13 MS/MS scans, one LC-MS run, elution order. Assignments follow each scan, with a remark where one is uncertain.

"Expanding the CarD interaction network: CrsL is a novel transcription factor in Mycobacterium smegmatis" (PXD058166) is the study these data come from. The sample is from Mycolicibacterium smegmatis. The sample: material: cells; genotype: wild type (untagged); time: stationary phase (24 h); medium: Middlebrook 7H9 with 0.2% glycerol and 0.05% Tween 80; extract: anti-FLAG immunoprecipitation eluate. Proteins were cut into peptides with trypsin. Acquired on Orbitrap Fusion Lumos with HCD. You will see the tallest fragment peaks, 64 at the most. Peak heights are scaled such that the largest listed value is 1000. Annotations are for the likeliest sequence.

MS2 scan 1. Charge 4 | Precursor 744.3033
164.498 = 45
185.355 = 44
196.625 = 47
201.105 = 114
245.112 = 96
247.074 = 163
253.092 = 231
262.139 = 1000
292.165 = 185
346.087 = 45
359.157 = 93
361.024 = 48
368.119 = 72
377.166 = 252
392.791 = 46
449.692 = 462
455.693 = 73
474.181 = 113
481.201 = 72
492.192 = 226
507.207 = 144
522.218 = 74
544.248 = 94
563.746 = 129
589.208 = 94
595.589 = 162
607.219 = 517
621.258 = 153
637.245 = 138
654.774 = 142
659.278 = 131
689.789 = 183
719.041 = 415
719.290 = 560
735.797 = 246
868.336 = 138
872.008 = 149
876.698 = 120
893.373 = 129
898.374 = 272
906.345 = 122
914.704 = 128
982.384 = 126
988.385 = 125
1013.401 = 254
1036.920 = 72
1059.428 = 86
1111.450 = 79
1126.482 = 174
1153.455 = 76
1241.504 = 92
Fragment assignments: no ion series assigned
Call: no confident match

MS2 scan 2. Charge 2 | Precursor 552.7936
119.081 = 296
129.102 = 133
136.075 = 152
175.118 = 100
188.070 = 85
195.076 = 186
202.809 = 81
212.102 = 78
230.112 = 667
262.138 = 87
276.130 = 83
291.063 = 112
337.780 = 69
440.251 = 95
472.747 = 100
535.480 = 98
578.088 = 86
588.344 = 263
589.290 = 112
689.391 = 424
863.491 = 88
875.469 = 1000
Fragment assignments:
175.118	y(1)+
588.344	y(5)+
689.391	y(6)+
875.469	y(7)+
230.112	b(2)+
212.102	b(2)-H2O+
Call: TQWTNTVVR, high

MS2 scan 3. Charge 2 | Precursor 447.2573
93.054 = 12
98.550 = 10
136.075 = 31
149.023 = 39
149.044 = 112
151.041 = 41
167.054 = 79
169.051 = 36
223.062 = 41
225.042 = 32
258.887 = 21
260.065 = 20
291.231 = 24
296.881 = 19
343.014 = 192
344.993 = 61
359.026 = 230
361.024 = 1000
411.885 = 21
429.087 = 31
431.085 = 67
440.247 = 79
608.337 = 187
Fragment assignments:
440.247	b(5)+
608.337	b(7)+
Call: TPAAVPAPVA, low

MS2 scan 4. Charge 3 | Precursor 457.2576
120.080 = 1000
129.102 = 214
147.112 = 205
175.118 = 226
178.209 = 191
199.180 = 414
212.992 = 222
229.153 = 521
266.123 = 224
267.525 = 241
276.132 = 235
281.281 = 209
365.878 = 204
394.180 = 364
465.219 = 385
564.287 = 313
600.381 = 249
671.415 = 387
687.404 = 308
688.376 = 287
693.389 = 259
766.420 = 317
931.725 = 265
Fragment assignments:
147.112	y(1)+
693.389	y(6)+
266.123	b(2)+
394.180	b(3)+
465.219	b(4)+
564.287	b(5)+
129.102	y(1)-H2O+
120.080	immonium F
Call: HQQAVISLFQAK, high

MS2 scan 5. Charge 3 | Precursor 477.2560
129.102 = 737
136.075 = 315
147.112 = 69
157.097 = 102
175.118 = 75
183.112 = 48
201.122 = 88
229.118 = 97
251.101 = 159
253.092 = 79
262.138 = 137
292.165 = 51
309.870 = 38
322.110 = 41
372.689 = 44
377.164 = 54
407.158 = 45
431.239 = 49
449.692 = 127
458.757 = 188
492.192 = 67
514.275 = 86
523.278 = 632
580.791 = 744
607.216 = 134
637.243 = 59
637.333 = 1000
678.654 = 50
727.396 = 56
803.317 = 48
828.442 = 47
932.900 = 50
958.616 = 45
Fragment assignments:
175.118	y(1)+
458.757	y(8)++
523.278	y(9)++
580.791	y(10)++
637.333	y(11)++
157.097	b(2)+
514.275	y(4)-NH3+
727.396	y(6)-NH3+
828.442	y(7)-NH3+
129.102	a(2)+
201.122	internal-LD-CO
229.118	internal-LD
Call: GVLDEATGRWGLR, high

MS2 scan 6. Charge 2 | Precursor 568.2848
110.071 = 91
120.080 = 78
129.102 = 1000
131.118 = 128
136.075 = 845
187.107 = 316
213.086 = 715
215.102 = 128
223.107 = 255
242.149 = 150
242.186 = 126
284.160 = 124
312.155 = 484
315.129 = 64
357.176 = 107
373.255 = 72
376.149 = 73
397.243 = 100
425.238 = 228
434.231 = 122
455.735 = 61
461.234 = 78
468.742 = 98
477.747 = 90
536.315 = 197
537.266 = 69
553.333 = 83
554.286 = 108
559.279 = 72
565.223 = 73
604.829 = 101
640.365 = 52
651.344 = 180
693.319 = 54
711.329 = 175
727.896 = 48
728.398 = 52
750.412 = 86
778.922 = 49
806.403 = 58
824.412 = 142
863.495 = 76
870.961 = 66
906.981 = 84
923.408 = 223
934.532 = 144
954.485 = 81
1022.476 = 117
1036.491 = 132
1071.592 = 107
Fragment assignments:
824.412	y(8)+
461.234	y(9)++
1036.491	y(10)+
215.102	b(2)+
312.155	b(3)+
129.102	y(1)-H2O+
806.403	y(8)-H2O+
187.107	a(2)+
284.160	a(3)+
559.279	parent-H2O++
120.080	immonium F
Call: VDPFSVSAADK, low
Another precursor seems to contribute: LQDVAANTFVHHALVDYVVR, charge 4, m/z 567.55; its peaks: b(2)+ 242.149, b(3)+ 357.176, y(3)+ 373.255, y(4)+ 536.315, y(5)+ 651.344, y(6)+ 750.412, y(7)+ 863.495, y(8)+ 934.532, y(9)+ 1071.592

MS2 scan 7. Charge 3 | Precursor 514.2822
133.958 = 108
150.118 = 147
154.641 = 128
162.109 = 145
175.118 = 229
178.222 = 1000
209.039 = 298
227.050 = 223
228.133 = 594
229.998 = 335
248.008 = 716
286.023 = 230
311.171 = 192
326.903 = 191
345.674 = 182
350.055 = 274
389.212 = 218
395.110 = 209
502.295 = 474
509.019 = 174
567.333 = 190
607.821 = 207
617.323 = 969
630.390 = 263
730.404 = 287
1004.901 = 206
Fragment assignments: no ion series assigned
Call: unassigned

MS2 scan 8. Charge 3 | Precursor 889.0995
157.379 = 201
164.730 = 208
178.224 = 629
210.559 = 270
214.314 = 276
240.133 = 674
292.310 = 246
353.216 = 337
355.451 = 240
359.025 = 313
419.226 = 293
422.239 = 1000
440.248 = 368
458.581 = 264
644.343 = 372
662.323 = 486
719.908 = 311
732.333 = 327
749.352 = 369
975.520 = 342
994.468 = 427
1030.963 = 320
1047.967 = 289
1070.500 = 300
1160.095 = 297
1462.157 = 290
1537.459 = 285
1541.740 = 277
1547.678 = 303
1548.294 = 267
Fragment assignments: no ion series assigned
Call: unidentified

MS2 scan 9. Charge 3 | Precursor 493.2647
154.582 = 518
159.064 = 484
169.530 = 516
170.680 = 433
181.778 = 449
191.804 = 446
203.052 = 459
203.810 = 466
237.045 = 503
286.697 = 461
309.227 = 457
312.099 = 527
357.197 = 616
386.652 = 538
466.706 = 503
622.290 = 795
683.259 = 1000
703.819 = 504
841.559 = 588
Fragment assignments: no ion series assigned
Call: no reliable match

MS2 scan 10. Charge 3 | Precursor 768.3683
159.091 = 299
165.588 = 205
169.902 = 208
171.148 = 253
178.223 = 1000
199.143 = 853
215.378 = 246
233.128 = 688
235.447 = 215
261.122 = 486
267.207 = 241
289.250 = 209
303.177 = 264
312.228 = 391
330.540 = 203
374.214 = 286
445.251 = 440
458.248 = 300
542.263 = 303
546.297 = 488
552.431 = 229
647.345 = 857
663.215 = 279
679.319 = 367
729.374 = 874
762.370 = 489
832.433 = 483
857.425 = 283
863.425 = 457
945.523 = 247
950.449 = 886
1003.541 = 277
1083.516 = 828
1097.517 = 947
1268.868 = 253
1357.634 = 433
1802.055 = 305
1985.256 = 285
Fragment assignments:
458.248	y(3)+
857.425	y(8)+
1083.516	y(10)+
542.263	y(10)++
762.370	parent-H2O+++
159.091	immonium W
Call: LC[Carbamidomethyl]DQFVTAWVPEDGGGIPWR, low
Another precursor seems to contribute: VVIFGAGMGLPYFSTDTTAAQR, charge 3, m/z 768.06; its peaks: b(2)+ 199.143, y(2)+ 303.177, b(3)+ 312.228, y(3)+ 374.214, y(4)+ 445.251, y(5)+ 546.297, y(6)+ 647.345, b(9)+ 832.433, y(8)+ 863.425, b(10)+ 945.523, y(9)+ 950.449, y(10)+ 1097.517, y(12)+ 1357.634

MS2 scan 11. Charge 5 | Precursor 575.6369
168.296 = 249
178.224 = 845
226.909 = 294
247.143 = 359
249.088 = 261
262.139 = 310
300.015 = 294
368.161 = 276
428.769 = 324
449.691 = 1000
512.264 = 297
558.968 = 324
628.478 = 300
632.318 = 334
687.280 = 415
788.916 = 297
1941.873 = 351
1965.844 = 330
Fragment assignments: no ion series assigned
Call: not identified

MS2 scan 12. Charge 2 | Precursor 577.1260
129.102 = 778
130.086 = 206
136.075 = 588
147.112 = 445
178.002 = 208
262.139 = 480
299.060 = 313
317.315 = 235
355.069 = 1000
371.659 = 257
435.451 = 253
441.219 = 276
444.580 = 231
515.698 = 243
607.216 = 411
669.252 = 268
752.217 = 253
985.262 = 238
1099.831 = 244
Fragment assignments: no ion series assigned
Call: unknown

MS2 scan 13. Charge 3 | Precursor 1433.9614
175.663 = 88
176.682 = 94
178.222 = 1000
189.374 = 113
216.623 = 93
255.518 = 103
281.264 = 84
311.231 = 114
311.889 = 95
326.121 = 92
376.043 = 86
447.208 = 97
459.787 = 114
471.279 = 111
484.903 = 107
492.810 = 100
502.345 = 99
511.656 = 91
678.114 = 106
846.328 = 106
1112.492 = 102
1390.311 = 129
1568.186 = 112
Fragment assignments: no ion series assigned
Call: no reliable match